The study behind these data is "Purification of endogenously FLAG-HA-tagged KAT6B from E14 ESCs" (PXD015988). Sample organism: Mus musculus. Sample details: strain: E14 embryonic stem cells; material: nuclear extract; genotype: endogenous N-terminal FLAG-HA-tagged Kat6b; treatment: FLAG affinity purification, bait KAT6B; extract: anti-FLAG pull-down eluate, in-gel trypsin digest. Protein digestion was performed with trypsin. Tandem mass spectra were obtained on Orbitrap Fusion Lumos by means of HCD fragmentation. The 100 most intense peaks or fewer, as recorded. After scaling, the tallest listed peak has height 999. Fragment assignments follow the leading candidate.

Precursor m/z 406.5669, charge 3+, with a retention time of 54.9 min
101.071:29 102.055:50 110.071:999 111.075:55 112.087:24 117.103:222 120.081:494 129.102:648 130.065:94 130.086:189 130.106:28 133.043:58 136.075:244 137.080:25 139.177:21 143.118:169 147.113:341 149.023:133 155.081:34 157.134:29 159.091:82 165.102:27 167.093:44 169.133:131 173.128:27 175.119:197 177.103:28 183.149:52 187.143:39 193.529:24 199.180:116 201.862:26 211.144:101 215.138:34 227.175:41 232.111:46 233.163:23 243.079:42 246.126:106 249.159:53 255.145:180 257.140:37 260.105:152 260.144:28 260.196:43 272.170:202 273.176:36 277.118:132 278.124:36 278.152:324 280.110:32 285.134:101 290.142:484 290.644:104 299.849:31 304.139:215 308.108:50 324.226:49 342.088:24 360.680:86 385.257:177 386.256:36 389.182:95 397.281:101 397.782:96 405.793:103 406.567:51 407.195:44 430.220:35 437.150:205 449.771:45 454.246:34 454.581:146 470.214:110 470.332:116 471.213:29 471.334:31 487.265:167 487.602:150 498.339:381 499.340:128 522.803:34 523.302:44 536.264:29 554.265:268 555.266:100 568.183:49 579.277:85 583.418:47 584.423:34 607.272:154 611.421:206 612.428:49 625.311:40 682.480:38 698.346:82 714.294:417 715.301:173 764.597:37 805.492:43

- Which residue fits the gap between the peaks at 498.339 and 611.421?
  Difference 113.082, in line with leucine or isoleucine (L/I) (residue mass 113.084).

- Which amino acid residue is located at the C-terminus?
  Arginine [R].

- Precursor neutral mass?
  The expression (m/z − 1.00728) × 3 evaluates to 1216.679 Da.

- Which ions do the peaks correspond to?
  y1 +R = 175.12, y2 +P = 272.17, y3 +L = 385.26, y4 +L = 498.34, y5 +L = 611.42, y7 +GH = 805.49, b2 +HF = 285.13, b4 +QG = 470.21, b5 +H = 607.27, b5++ = 304.14, b6++ +L = 360.68, y2-NH3 = 255.15, a2 = 257.14, a5 = 579.28, p+++ = 406.57, internal-LLP = 324.23, Q immonium = 101.07, H immonium = 110.07, R-NH3 immonium = 112.09, F immonium = 120.08, H immonium 13C = 111.08, y2 13C = 273.18, b4 13C = 471.21, y4 13C = 499.34, y5 13C = 612.43

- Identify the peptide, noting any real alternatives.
  HFQGHLLLPR, 99%

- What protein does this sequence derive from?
  MAX gene-associated protein (Mga, A2AWL7), residues 2210 to 2219.

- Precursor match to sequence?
  The error is -3.3 ppm, given a calculated m/z of 406.5682.